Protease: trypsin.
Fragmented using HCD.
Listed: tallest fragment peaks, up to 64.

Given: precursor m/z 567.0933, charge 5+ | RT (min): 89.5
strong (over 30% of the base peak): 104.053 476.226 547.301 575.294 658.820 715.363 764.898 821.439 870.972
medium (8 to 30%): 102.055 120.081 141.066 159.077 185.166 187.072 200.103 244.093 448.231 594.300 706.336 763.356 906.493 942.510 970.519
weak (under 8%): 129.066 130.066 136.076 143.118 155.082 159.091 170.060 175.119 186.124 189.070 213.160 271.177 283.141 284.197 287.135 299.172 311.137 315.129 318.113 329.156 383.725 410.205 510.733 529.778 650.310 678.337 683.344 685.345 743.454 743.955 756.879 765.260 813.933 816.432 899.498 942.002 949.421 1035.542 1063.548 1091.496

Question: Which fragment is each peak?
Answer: y1+ = 175.12; y6++ = 383.73; y8++ = 529.78; y9++ = 594.30; y10++ = 658.82; y11++ = 715.36; y12++ = 764.90; y13++ = 821.44; y14++ = 870.97; y15++ = 906.49; y16++ = 942.00; y17++ = 970.52; y19++ = 1063.55; b3+ = 329.16; b4+ = 476.23; b5+ = 575.29; b6+ = 706.34; b7+ = 763.36; b9+ = 949.42; b10++ = 510.73; b11+ = 1091.50; y10-NH3++ = 650.31; a4+ = 448.23; a5+ = 547.30; a6+ = 678.34; internal-GA = 129.07; internal-GE-CO = 159.08; internal-VL-CO = 185.17; internal-GE = 187.07; internal-MG = 189.07; internal-GAA = 200.10; internal-VL = 213.16; internal-GEG = 244.09; internal-AVL = 284.20; internal-AVQ = 299.17; internal-GEGA = 315.13; internal-MGE = 318.11; immonium E = 102.06; immonium M = 104.05; immonium F = 120.08; immonium Y = 136.08; y16++ iso1 = 942.51

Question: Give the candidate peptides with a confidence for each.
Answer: RDGFVMGEGAAVLVLEEYEHAVQRR (99%)

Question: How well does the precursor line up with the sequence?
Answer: The error is +4.1 ppm relative to the theoretical m/z of 567.0910.

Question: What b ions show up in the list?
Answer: b3, b4, b5, b6, b7, b9, b10 and b11.

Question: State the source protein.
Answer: 3-oxoacyl-[acyl-carrier-protein] synthase, mitochondrial (OXSM, Q9NWU1), residues 271 to 295.